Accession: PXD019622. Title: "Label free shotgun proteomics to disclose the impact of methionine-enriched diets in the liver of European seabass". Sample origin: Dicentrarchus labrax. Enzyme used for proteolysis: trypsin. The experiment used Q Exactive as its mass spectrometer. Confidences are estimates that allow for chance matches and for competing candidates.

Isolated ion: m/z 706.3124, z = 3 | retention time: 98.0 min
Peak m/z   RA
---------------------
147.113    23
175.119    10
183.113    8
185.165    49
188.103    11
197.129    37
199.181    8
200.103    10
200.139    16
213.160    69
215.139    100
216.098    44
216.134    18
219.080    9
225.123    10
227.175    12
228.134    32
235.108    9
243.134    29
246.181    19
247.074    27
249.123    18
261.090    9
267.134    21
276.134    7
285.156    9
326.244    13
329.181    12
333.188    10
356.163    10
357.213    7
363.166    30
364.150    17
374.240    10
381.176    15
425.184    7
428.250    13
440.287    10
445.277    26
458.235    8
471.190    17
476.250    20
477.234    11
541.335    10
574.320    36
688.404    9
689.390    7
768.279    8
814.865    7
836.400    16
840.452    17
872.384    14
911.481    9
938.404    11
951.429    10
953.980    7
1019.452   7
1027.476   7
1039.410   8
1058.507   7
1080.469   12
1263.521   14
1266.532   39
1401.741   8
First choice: ELMDFSKGEEDMMEAQVK (prob. 99%)
Modifications: none | Matched intensity: 38% | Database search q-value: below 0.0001 | Protein match: T-complex protein 1 subunit theta (cct8, A0A8C4F819) | Location: 310-327 | Species: Dicentrarchus labrax
Identified fragments: a2 215.139, y11 1266.532, y5 574.320, b2 243.134, y4 445.277, y1 147.113, y2 246.181, b4-H2O 471.190, y7 836.400, b11-H2O 1263.521, y15++ 872.384, y4-NH3 428.250, y9 1080.469, y8 951.429, b3-H2O 356.163, b2-H2O 225.123, y3 374.240, b9-H2O 1019.452, y14++ 814.865, y3-NH3 357.213